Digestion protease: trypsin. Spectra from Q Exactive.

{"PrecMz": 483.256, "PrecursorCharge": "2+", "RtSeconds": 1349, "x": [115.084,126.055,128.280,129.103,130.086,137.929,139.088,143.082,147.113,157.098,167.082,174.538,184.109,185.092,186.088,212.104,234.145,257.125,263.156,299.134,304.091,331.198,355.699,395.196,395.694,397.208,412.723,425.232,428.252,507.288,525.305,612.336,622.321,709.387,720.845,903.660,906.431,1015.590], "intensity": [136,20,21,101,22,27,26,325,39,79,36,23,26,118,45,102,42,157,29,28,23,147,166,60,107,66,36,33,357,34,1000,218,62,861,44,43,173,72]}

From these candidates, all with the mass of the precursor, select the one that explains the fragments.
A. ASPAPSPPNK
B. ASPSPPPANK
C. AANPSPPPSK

The peptide is AANPSPPPSK (C). Series b and y, matched ions: 2 for A, 2 for B and 10 for C.

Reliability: firm
Ion assignments:
147.11	y1
234.15	y2
331.20	y3
428.25	y4
525.31	y5
263.16	y5^2+
612.34	y6
709.39	y7
143.08	b2
257.13	b3
129.10	y1-18
130.09	y1-17
507.29	y5-18
157.10	int(PS-28)
167.08	int(PS-18)
184.11	int(NP-28)
185.09	int(PS)
186.09	int(AN)
212.10	int(NP)
299.13	int(NPS)